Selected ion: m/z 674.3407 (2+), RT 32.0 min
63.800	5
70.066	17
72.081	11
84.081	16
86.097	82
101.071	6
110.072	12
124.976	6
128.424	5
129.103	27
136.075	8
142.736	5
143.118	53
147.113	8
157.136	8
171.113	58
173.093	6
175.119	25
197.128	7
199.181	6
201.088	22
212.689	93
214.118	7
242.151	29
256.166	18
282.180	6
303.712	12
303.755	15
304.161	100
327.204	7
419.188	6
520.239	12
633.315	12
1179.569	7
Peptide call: GLAETDKLTDER
Confidence: 99%
Modified residues: none
Chemical formula: C55H94N16O23
Monoisotopic mass: 1346.6678 Da
Intensity explained: 59%
Bond coverage: 7 of 11
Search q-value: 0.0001
Source protein: Uncharacterized membrane-anchored protein (R53137_KAKDMLNK_01403, A0ABN9YXT7)
Species: Fructobacillus tropaeoli
Measured neutral mass: 1346.667 Da
Peak labels: y1 = 175.119, y2 = 304.161, y3 = 419.188, y4 = 520.239, y5 = 633.315, b2 = 171.113, b3 = 242.151, a2 = 143.118, AE-CO internal = 173.093, AE internal = 201.088, immonium K-NH3 = 84.081, immonium L/I = 86.097

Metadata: Organism(s): Fructobacillus tropaeoli. Sample details: strain: CRL 2034; material: cell-free extract; medium: MRSf; time: 24 h growth; extract: size-exclusion chromatography selenium peak fraction, trypsin digest. Proteolysis was carried out with trypsin. The mass spectrometer used was Q Exactive HF, with HCD as the fragmentation method.